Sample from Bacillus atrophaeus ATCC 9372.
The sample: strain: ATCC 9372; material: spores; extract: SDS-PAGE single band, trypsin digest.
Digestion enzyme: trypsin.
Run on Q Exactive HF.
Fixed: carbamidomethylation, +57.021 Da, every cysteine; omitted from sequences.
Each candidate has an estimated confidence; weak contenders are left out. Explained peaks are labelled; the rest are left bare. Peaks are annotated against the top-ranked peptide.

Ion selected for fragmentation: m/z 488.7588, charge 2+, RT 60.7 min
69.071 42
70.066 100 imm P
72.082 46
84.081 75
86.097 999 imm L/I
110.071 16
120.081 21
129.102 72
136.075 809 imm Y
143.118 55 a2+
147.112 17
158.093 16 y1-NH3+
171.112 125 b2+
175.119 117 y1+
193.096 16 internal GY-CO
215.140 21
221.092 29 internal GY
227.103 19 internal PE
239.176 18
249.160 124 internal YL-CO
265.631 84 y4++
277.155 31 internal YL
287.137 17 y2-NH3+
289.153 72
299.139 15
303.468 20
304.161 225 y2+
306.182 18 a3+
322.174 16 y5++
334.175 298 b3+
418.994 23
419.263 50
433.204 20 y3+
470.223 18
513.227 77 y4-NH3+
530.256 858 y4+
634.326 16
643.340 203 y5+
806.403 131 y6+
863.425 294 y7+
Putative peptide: IGYLPEER
Match confidence: 0.99
Other candidates: n/a
Modifications: none | Elemental formula: C44H69N11O14 | Theoretical neutral mass: 975.5025 Da | Mass error: +0.5 ppm | Protein: Na+-efflux ABC transporter (ATP-binding protein) (BATR1942_02570, A0ABM5LU78) | Precursor neutral mass: 975.503 Da | Order not fixed by the main ion series: none